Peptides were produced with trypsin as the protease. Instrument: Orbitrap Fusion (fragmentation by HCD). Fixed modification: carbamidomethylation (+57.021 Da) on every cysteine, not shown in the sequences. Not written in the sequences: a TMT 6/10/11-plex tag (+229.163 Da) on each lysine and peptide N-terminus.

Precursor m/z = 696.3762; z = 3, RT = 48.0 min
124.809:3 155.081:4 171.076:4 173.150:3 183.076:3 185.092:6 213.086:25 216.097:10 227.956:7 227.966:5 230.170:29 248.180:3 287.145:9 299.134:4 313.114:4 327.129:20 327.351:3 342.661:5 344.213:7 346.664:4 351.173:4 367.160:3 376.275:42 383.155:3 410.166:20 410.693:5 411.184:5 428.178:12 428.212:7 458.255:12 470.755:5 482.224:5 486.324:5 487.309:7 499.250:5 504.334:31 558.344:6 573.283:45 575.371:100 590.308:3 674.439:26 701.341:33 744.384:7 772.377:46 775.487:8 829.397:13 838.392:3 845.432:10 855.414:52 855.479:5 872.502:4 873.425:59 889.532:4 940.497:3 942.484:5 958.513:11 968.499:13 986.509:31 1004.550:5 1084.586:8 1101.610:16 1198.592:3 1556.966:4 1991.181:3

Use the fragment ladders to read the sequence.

The precursor has m/z 696.3762 and charge 3+, which gives a neutral mass of 2086.107 Da.

y series from the C-terminal end, starting value H2O + H+ (19.018):
y1 376.275: +357.257 = K(+229.16)
y2 504.334: +128.059 = Q
y3 575.371: +71.037 = A
y4 674.439: +99.068 = V
y5 775.487: +101.048 = T
y6 889.532: +114.045 = N
y7 1004.550: +115.018 = D
y8 1101.610: +97.060 = P
Last y ion to MH+: 985.50 = a gap (residues unknown)

b series (read from the N-terminus; start 1.007, a proton):
b1 344.213: +343.206 = N with the terminal +229.16
b2 458.255: +114.042 = N
b3 573.283: +115.028 = D
b4 701.341: +128.058 = Q
b5 772.377: +71.036 = A
b6 873.425: +101.048 = T
b7 986.509: +113.084 = L/I
b9 1198.592: +212.083 = a mass that would fit D + P

Spectrum assigned to NNDQATLPDNTVAQK (calc. 2086.106 Da). Note that the steps do not separate L from I.

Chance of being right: 99%
Labelled peaks:
376.28 → y1 +K
504.33 → y2 +Q
575.37 → y3 +A
674.44 → y4 +V
775.49 → y5 +T
889.53 → y6 +N
1004.55 → y7 +D
1101.61 → y8 +P
344.21 → b1 +N
458.26 → b2 +N
573.28 → b3 +D
701.34 → b4 +Q
772.38 → b5 +A
873.43 → b6 +T
986.51 → b7 +L
1198.59 → b9 +PD
486.32 → y2-H2O
487.31 → y2-NH3
558.34 → y3-NH3
872.50 → y6-NH3
1084.59 → y8-NH3
855.41 → b6-H2O
968.50 → b7-H2O
744.38 → a5
845.43 → a6
958.51 → a7
185.09 → internal PD-CO
213.09 → internal PD
216.10 → internal NT
327.13 → internal PDN
428.18 → internal PDNT
230.17 → cleaved tag